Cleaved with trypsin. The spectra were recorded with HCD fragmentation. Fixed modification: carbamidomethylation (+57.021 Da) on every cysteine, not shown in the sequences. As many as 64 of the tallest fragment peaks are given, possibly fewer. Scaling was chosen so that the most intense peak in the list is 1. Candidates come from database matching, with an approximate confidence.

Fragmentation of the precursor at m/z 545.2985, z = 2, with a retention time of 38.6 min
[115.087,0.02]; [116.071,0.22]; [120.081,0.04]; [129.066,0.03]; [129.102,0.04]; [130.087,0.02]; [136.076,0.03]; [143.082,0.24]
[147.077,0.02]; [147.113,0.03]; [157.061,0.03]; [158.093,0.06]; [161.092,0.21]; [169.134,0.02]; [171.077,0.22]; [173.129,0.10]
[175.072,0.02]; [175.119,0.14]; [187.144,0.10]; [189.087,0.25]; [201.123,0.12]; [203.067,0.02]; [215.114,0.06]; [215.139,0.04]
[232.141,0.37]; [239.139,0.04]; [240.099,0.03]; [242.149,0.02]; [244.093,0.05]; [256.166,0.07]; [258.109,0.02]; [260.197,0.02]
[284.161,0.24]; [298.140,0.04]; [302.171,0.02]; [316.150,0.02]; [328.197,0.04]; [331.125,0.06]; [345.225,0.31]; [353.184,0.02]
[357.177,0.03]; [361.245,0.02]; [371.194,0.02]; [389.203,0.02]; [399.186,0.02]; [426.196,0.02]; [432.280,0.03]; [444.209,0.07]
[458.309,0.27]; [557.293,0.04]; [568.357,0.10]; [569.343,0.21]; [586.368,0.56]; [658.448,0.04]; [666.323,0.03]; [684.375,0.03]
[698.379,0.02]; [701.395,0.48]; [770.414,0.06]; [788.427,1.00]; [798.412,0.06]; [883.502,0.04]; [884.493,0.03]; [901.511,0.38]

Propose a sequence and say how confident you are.
STLSN[+0.9840]QLLGR
Assignment confidence: 99%

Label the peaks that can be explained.
m/z 158.093: y1-NH3
m/z 161.092: a2
m/z 171.077: b2-H2O
m/z 173.129: internal LS-CO
m/z 175.072: internal SN[+0.9840]-CO
m/z 175.119: y1
m/z 187.144: internal TL-CO
m/z 189.087: b2
m/z 201.123: internal LS
m/z 203.067: internal SN[+0.9840]
m/z 215.114: y2-NH3
m/z 215.139: internal TL
m/z 232.141: y2
m/z 242.149: internal QL
m/z 244.093: internal N[+0.9840]Q
m/z 284.161: b3-H2O
m/z 298.140: internal LSN[+0.9840]-H2O
m/z 302.171: b3
m/z 316.150: internal LSN[+0.9840]
m/z 328.197: y3-NH3
m/z 331.125: internal SN[+0.9840]Q
m/z 345.225: y3
m/z 357.177: internal N[+0.9840]QL
m/z 371.194: b4-H2O
m/z 389.203: b4
m/z 444.209: internal LSN[+0.9840]Q
m/z 458.309: y4
m/z 569.343: y5-NH3
m/z 586.368: y5
m/z 701.395: y6
m/z 770.414: y7-H2O
m/z 788.427: y7
m/z 883.502: y8-H2O
m/z 901.511: y8

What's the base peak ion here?
m/z 788.427 is identified as y7, representing the last 7 residues (SNQLLGR), charge 1+.

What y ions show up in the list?
y1, y2, y3, y4, y5, y6, y7 and y8.